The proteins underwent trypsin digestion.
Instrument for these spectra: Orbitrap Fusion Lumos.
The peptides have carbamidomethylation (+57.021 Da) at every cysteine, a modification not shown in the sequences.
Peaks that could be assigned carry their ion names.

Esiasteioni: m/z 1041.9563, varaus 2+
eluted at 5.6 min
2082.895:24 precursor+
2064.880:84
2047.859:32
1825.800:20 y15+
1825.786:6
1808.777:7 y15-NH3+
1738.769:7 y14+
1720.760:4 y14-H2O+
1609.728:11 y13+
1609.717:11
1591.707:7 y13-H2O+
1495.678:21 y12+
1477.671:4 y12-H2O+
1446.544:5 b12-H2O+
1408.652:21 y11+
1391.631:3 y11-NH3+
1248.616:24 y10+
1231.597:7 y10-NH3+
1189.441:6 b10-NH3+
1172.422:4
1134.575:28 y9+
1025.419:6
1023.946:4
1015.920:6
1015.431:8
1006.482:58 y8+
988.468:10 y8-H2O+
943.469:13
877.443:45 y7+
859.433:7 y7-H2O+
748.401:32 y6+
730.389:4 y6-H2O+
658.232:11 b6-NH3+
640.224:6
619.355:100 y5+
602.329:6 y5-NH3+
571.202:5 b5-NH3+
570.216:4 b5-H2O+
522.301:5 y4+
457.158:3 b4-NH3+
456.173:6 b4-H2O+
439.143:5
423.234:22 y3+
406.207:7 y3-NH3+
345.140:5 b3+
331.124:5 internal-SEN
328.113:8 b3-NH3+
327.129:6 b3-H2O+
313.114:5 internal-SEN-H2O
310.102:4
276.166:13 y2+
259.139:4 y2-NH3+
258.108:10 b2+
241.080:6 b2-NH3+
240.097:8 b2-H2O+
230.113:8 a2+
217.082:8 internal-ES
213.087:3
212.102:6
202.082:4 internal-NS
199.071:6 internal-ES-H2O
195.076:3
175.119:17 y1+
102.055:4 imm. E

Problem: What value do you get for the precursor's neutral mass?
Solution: 2081.898 Da. Working: subtract the proton mass 1.00728 from the m/z, then multiply by 2.

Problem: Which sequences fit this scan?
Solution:
#1 QESENSCNKEEEPVFTR: 99%